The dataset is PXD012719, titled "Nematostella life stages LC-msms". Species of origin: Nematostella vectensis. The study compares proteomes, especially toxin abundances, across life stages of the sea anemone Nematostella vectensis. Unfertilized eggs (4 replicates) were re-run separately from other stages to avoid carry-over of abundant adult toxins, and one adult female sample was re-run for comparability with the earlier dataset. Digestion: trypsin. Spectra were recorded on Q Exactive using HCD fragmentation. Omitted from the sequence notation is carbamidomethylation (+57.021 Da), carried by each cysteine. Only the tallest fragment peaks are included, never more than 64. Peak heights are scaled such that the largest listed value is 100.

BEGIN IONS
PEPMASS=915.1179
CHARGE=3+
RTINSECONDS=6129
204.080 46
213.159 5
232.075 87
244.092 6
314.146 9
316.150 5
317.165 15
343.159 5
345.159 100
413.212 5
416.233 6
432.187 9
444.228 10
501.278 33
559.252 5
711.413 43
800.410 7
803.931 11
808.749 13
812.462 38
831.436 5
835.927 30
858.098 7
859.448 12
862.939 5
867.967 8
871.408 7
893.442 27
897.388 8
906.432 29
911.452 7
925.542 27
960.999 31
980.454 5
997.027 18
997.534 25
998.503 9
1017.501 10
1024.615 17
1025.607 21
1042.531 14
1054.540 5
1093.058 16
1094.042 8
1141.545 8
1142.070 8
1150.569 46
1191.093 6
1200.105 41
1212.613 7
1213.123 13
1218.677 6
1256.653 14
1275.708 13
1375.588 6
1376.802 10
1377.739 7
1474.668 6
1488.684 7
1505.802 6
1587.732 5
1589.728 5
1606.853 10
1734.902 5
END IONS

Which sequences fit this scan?
#1 CAIVDTYWQTETGGHVITPLPGATR, very high, 99%

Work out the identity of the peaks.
{"a2": 204.080, "internal-IV": 213.159, "b2": 232.075, "internal-VDT": 316.150, "a3": 317.165, "b3": 345.159, "a4": 416.233, "b4": 444.228, "y5": 501.278, "b5": 559.252, "y7": 711.413, "y22+++": 800.410, "y16++": 803.931, "y8": 812.462, "y17-NH3++": 859.448, "y17++": 867.967, "y9": 925.542, "y18++": 960.999, "y10": 1024.615, "y19++": 1042.531, "y20++": 1093.058, "y21++": 1150.569, "y22-H2O++": 1191.093, "y22++": 1200.105, "y23++": 1256.653, "y13": 1275.708, "y15": 1505.802, "y16": 1606.853, "y17": 1734.902}